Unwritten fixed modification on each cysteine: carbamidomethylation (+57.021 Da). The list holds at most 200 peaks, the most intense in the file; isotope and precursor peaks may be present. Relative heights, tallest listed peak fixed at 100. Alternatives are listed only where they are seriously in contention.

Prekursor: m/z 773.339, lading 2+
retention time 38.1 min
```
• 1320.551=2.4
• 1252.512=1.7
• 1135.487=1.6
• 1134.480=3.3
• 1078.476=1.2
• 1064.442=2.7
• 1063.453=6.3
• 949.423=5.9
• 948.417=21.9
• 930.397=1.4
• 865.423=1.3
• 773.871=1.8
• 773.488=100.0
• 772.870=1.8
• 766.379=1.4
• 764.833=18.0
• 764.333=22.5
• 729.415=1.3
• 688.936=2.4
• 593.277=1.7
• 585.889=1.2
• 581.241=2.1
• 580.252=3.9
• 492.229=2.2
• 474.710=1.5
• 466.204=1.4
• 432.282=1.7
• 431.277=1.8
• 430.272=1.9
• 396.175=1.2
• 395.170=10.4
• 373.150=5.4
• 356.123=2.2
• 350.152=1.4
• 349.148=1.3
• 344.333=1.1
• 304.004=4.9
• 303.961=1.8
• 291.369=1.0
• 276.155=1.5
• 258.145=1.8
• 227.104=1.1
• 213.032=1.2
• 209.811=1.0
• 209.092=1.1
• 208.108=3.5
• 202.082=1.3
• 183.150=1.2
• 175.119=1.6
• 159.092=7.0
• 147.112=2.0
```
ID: QPWADPEETSEEK
Certainty: almost certain, 99%
Close rivals: nothing close
Modifications: none
Formula: C66H96N16O27
Matched intensity: 49%
Bonds covered: 8 of 12
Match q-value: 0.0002
From protein: Vesicular glutamate transporter 2 (SLC17A6, A6QLI1)
Taxon: Bos taurus
Stretches of unproven order: Q1-P2, P6-E8, S10-E11
Explained peaks:
y1: 147.11
immonium W: 159.09
b2-H2O: 208.11
b2-NH3: 209.09
int PE: 227.10
y2-H2O: 258.15
y2: 276.16
int WAD: 373.15
b3-NH3: 395.17
b3-NH3 M+1: 396.18
b4-NH3: 466.20
y8++: 474.71
y4: 492.23
b5-H2O: 580.25
b5-NH3: 581.24
y5: 593.28
precursor-H2O++: 764.33
precursor-H2O++ M+1: 764.83
y8-H2O: 930.40
y8: 948.42
y8 M+1: 949.42
y9: 1063.45
y10: 1134.48
y10 M+1: 1135.49
b11-H2O: 1252.51
y11: 1320.55

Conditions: Material from Bos taurus was analysed. Sample details: material: hypothalamic arcuate nucleus. The proteins had been digested by trypsin. Spectra were recorded on Q Exactive HF using HCD fragmentation.